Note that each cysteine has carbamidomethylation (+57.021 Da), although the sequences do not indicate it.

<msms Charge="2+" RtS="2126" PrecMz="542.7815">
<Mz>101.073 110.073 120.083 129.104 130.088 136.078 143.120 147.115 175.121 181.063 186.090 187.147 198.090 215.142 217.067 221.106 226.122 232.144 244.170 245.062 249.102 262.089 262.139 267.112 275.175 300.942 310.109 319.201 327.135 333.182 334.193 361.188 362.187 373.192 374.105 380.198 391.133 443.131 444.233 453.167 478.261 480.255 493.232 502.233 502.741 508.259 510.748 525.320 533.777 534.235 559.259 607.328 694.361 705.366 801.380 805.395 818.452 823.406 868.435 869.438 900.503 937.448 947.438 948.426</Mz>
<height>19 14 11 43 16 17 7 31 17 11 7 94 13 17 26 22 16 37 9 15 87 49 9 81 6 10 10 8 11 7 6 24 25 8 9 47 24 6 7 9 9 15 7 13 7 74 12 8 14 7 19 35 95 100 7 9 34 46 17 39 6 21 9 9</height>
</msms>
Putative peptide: EHLPQFADK - 99%
Modified residues: none | Theoretical neutral mass: 1083.5349 Da | Intensity explained: 39% | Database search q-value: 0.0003 | Protein match: 6-phospho-beta-glucosidase (RAK27_10785, A0AAW9JV47) | Residues: 434-442 | Species: Carnobacterium maltaromaticum | Precursor neutral mass: 1083.548 Da
Assignments: Q immonium 101.073, H immonium 110.073, F immonium 120.083, y1-H2O 129.104, y1-NH3 130.088, y1 147.115, b2-H2O 249.102, b2 267.112, y3 333.182, b3-H2O 362.187, internal PQF 373.192, b3 380.198, internal PQFA 444.233, y8^2 478.261, y4 480.255, precursor-H2O^2 533.777, internal PQFAD 559.259, y6 705.366, y7 818.452
Apparently also in the isolation window: M[Oxidation]NESVFEGR (2+, m/z 542.75): y1 175.121, y2 232.144, b2 262.089, y3 361.188, b3 391.133, y4 508.259, y5 607.328, y6 694.361, y7 823.406, y8 937.448

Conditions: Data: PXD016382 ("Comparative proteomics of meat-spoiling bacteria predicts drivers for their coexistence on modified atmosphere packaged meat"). Experimental condition: material: bacterial cells; medium: meat simulation medium; time: exponential growth phase. Proteins were proteolysed with trypsin. The spectra come from Q Exactive HF-X, and fragmentation was by HCD.